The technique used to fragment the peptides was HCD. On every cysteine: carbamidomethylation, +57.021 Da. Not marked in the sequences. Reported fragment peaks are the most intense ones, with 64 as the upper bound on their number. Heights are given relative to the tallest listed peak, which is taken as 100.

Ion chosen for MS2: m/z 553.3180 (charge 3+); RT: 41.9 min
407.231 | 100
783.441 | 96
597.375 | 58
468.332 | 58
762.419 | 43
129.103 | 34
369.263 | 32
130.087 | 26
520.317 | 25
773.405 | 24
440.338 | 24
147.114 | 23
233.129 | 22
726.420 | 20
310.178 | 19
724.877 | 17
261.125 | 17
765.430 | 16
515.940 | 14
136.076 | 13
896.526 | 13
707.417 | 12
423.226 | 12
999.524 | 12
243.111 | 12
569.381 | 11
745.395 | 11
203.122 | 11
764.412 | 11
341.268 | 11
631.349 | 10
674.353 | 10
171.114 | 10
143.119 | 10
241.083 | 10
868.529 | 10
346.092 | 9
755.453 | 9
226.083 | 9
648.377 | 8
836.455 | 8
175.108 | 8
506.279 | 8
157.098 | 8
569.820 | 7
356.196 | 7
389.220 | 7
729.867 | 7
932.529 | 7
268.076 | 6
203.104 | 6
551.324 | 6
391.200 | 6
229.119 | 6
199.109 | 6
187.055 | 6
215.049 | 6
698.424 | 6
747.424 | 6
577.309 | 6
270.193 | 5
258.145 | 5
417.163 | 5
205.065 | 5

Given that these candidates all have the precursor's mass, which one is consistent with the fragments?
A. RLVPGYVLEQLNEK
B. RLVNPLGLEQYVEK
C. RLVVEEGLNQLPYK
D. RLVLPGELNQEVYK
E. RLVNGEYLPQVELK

Answer: C

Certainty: 99%
Interpreted peaks: y3 (407.231), b7 (783.441), b5 (597.375), b4 (468.332), y6 (762.419), y1-H2O (129.103), b3 (369.263), y1-NH3 (130.087), y4 (520.317), a4 (440.338), y1 (147.114), internal PY-CO (233.129), b6 (726.420), y2 (310.178), internal PY (261.125), b7-H2O (765.430), imm. Y (136.076), b8 (896.526), internal NQ (243.111), a5 (569.381), y6-NH3 (745.395), a3 (341.268), y5-NH3 (631.349), internal GL (171.114), internal GL-CO (143.119), a8 (868.529), y5 (648.377), b10++ (569.820), internal LNQ (356.196), y3-H2O (389.220), y8 (932.529), internal VE (229.119), a6 (698.424), b2 (270.193)